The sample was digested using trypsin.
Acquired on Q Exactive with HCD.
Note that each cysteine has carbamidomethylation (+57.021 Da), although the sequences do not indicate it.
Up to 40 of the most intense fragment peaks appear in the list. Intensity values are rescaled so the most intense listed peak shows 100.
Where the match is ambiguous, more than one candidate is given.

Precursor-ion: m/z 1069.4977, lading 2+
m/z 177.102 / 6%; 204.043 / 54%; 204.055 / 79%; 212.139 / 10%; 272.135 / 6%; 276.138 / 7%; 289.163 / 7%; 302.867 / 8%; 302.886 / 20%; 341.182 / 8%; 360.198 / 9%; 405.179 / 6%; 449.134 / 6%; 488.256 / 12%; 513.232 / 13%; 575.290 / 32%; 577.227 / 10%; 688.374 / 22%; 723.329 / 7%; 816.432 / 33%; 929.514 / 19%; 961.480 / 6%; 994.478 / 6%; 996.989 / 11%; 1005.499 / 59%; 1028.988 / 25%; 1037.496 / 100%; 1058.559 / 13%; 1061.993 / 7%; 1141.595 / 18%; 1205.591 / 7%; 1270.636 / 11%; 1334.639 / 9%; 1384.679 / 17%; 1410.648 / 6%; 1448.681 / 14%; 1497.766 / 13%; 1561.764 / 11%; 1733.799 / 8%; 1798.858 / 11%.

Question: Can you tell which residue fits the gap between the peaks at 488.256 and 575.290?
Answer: The interval measures 87.034 and matches serine (S), residue mass 87.032.

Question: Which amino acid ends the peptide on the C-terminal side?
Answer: It is arginine (R).

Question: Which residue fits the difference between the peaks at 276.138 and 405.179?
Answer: The gap amounts to 129.041; the matching residue is glutamate (E) at residue mass 129.043.

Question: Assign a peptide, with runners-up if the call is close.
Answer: KM[Oxidation]EGDLNEM[Oxidation]EIQLSQANR (confidence 99%)

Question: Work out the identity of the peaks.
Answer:
212.139  b2-CH4SO
272.135  y2-NH3
276.138  b2
289.163  y2
341.182  b3-CH4SO
360.198  y3
405.179  b3
449.134  internal M[Oxidation]EGD
488.256  y4
513.232  b5-CH4SO
575.290  y5
577.227  b5
688.374  y6
816.432  y7
929.514  y8
1037.496  prec-CH4SO++
1058.559  y9
1141.595  y10-CH4SO
1205.591  y10
1270.636  y11-CH4SO
1334.639  y11
1384.679  y12-CH4SO
1448.681  y12
1497.766  y13-CH4SO
1561.764  y13
1733.799  y15
1798.858  y16-CH4SO

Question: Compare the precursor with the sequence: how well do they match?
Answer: Theoretical m/z 1069.4963; mass error +1.3 ppm.

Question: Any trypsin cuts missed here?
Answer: The missed-cleavage count is 1, with no cut after K1.